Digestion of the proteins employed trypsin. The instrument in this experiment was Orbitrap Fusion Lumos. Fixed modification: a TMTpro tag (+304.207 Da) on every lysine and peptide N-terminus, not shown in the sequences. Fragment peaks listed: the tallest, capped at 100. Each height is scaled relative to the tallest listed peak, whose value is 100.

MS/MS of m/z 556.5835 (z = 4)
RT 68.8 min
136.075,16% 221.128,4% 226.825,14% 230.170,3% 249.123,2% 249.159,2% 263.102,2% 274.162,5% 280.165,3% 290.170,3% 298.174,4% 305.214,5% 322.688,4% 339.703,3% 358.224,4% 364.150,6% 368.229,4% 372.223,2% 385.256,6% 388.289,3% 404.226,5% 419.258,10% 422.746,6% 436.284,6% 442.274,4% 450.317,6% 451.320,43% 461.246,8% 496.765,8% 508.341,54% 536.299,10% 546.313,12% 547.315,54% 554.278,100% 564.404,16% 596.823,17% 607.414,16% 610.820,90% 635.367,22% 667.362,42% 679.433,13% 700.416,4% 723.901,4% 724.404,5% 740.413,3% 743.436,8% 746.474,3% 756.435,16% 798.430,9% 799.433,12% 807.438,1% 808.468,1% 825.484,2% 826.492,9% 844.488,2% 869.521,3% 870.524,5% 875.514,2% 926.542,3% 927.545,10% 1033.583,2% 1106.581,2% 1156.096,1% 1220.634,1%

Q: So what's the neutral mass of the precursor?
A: 2222.305 Da, i.e. (m/z − 1.00728) × 4.

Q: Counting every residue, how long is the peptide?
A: 15 residues.

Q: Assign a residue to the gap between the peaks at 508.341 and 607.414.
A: It works out to 99.073, which fits valine (V) (residue mass 99.068).

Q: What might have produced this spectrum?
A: HHVENADLLIVAVGK 99%

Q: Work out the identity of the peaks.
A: 290.170 = b2++, 305.214 = whole tag, 339.703 = b3++, 404.226 = b4++, 442.274 = b1+, 451.320 = y1+, 461.246 = b5++, 496.765 = b6++, 508.341 = y2+, 554.278 = b7++, 607.414 = y3+, 610.820 = b8++, 667.362 = b9++, 723.901 = b10++, 724.404 = b10++ iso1, 807.438 = b4+, 1220.634 = b8+